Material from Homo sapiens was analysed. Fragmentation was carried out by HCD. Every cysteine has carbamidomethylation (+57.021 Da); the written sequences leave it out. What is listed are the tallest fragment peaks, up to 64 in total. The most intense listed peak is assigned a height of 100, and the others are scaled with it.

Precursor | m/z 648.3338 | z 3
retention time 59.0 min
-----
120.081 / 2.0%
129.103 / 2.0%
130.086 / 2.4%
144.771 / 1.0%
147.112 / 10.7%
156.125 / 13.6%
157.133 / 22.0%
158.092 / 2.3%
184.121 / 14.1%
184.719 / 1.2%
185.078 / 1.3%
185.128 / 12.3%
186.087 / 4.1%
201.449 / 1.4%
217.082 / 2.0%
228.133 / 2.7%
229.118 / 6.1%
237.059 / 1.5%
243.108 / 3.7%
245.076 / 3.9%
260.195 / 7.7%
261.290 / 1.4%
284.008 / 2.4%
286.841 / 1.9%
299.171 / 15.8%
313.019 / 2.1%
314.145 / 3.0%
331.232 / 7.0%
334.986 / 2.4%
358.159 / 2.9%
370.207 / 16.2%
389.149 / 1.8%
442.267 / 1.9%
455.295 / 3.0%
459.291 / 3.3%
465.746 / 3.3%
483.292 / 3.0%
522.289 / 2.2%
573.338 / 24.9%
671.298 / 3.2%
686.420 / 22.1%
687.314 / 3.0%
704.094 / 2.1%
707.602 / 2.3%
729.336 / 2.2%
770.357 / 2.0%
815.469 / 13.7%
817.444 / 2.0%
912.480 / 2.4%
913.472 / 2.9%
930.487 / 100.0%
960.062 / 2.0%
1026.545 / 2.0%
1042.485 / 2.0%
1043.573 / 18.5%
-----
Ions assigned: a1 at 129.103, y1-NH3 at 130.086, y1 at 147.112, int(AL-CO) at 157.133, int(NA-CO) at 158.092, int(AL) at 185.128, int(NA) at 186.087, int(DE-CO) at 217.082, int(LN) at 228.133, int(ID) at 229.118, int(NQ) at 243.108, int(DE) at 245.076, y2 at 260.195, int(NAL) at 299.171, int(NQA) at 314.145, y3 at 331.232, int(IDE) at 358.159, int(LCD) at 389.149, y4-NH3 at 442.267, y4 at 459.291, y8++ at 465.746, y9++ at 522.289, y5 at 573.338, y6 at 686.420, y7 at 815.469, y8-H2O at 912.480, y8-NH3 at 913.472, y8 at 930.487, y9-NH3 at 1026.545, y9 at 1043.573
Top hit: [Carbamyl]-LNALCDGLIDELNQALK [high, 99%]
Chemical formula: C82H139N23O29S; Calculated monoisotopic mass: 1941.9830 Da; Mass error: -1.8 ppm; Share of listed intensity explained: 78%; Bond coverage: 9 of 16; Protein match: Enoyl-CoA hydratase, mitochondrial (ECHS1, P30084); Residues: 58-74; Protein's organism: Homo sapiens